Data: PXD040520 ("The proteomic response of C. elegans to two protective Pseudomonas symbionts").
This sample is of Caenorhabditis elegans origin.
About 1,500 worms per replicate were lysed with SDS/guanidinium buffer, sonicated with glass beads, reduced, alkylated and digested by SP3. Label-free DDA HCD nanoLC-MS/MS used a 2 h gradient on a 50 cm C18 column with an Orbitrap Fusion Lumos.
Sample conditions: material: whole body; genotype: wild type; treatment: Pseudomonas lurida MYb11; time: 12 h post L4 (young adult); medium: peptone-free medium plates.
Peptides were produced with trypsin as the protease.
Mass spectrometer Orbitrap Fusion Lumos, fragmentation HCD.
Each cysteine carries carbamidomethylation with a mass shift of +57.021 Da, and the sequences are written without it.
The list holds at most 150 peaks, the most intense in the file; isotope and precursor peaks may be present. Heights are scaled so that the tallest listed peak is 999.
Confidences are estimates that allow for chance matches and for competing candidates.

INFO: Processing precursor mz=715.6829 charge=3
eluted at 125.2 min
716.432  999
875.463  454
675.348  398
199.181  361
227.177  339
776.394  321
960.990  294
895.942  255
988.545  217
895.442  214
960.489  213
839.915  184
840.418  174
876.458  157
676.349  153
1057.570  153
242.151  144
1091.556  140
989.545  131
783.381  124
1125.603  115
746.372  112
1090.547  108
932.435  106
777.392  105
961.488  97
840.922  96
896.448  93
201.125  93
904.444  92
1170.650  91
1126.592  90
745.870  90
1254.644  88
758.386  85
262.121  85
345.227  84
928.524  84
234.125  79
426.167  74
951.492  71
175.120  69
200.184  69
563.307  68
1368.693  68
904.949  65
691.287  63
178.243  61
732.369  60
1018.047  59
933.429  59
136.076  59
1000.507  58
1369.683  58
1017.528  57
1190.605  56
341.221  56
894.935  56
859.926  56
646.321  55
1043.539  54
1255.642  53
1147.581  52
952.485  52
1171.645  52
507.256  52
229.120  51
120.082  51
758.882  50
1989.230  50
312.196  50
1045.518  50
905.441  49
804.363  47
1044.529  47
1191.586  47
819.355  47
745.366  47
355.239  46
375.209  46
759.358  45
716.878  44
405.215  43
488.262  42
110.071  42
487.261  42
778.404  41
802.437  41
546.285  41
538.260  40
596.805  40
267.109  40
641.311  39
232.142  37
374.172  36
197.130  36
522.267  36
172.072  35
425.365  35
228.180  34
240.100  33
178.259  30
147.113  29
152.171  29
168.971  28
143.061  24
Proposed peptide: VEQADIGQNFFLHADDIGR, very likely
Molecular formula: C94H141N27O31 | Calculated mass: 2144.0287 Da | Precursor mass error: -0.8 ppm | Matched intensity: 8% | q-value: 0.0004 | Protein match: NEDD8-activating enzyme E1 regulatory subunit (ula-1, Q18217) | Position in protein: 62-80
Matched peaks: 783.381 = y7, 201.125 = a2, 345.227 = y3, 175.120 = y1, 1190.605 = y10, 646.321 = y6, 1043.539 = y9, 229.120 = b2, 120.082 = imm(F), 745.366 = y13^2, 110.071 = imm(H), 232.142 = y2, 522.267 = y9^2
Apparently also in the isolation window: ILLQYFNEHIVTPATSGSR (3+), giving 227.177 = b2, 507.256 = y5, 675.348 = y7, 776.394 = y8, 875.463 = y9, 988.545 = y10, 1125.603 = y11, 1368.693 = y13